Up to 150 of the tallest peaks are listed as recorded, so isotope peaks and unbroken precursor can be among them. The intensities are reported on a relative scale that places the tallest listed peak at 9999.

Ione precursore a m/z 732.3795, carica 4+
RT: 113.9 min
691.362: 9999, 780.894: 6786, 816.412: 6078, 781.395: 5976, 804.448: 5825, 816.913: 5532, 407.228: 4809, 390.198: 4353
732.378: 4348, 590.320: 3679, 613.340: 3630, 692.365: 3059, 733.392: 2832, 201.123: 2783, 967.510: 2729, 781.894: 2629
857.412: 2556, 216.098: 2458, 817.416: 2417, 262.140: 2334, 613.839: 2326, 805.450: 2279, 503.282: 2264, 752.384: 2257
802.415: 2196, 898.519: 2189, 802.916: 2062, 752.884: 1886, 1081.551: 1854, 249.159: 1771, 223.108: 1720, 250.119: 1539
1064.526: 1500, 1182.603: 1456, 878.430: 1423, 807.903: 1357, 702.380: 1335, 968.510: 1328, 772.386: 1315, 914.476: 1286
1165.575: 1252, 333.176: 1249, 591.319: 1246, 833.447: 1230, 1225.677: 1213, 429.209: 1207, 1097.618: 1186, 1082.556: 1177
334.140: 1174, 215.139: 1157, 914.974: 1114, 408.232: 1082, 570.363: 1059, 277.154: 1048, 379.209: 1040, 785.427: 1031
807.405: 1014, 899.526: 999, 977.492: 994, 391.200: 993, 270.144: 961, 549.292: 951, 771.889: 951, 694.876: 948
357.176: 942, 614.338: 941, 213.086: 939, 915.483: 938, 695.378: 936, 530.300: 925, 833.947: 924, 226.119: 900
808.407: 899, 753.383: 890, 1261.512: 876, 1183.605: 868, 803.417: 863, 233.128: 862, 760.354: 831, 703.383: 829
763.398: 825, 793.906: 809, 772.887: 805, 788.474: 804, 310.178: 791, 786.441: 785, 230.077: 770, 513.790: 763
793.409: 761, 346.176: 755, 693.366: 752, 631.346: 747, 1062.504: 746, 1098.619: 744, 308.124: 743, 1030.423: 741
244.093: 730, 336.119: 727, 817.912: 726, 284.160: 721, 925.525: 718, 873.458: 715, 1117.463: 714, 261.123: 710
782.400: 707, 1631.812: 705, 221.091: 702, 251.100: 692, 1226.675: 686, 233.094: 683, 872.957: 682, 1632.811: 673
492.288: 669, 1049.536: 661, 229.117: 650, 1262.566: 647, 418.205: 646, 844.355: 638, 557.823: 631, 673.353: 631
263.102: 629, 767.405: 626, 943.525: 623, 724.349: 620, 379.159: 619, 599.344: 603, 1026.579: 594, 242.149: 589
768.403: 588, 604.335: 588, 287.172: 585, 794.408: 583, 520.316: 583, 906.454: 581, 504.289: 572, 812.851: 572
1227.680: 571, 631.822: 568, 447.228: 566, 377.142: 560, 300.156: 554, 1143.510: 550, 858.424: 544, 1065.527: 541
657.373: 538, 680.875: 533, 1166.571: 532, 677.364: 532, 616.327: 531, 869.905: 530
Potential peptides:
- LATK(+57.02)VFAHTAQYDGAITNYLTSLGADK, 0.45
- (+57.02)-LATKVFAHTAQYDGAITNYLTSLGADK, 0.25
Precursor neutral mass: 2925.489 Da
Peak annotations (top candidate): int(SL) at 201.123, int(IT) at 215.139, int(TN) at 216.098, int(GAI) at 242.149, int(DGA) at 244.093, int(YL-28) at 249.159, y2 at 262.140, int(YL) at 277.154, int(TK(+57.02)) at 287.172, y3 at 333.176, int(YDG) at 336.119, int(DGAI) at 357.176, int(TNY) at 379.159, y4 at 390.198, int(NYL) at 391.200, y5 at 503.282, y5 isotope at 504.289, b9(2+) at 513.790, b5 at 570.363, y6 at 590.320, y6 isotope at 591.319, b11-18(2+) at 604.335, b11(2+) at 613.340, b11(2+) isotope at 613.839, b11(2+) 2nd isotope at 614.338, y7-18 at 673.353, y7 at 691.362, y7 isotope at 692.365, y7 2nd isotope at 693.366, b12(2+) at 694.876, b12(2+) isotope at 695.378, prec(4+) at 732.378, b13(2+) at 752.384, b13(2+) isotope at 752.884, b13(2+) 2nd isotope at 753.383, b14-18(2+) at 771.889, b14-17(2+) at 772.386, b14-17(2+) isotope at 772.887, b14(2+) at 780.894, b14(2+) isotope at 781.395, b14(2+) 2nd isotope at 781.894, b14(2+) 3rd isotope at 782.400, y8-18 at 786.441, b7 at 788.474, y8 at 804.448, y8 isotope at 805.450, b15-18(2+) at 807.405, b15-17(2+) at 807.903, b15-17(2+) isotope at 808.407, b15(2+) at 816.412, b15(2+) isotope at 816.913, b15(2+) 2nd isotope at 817.416, b15(2+) 3rd isotope at 817.912, b16(2+) at 872.957, b16(2+) isotope at 873.458, y17-18(2+) at 906.454, b17-18(2+) at 914.476, b17-18(2+) isotope at 914.974, b17-18(2+) 2nd isotope at 915.483, b8 at 925.525, y9 at 967.510, y9 isotope at 968.510, b9 at 1026.579, y10-17 at 1064.526, y10-17 isotope at 1065.527, y10 at 1081.551, y10 isotope at 1082.556, b10 at 1097.618, b10 isotope at 1098.619, y11-17 at 1165.575, y11-17 isotope at 1166.571, y11 at 1182.603, y11 isotope at 1183.605, b11 at 1225.677, b11 isotope at 1226.675, b11 2nd isotope at 1227.680, b15 at 1631.812, b15 isotope at 1632.811

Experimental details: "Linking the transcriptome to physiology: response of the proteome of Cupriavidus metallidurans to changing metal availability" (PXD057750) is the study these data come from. Taxon: Cupriavidus metallidurans CH34. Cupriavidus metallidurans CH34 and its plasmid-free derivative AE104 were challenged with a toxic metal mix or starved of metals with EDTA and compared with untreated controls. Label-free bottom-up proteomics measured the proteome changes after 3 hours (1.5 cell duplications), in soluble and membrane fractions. Sample conditions: medium: Tris-buffered mineral salt medium with sodium gluconate. Cleaved with trypsin. Measured on Orbitrap Exploris 480 (HCD).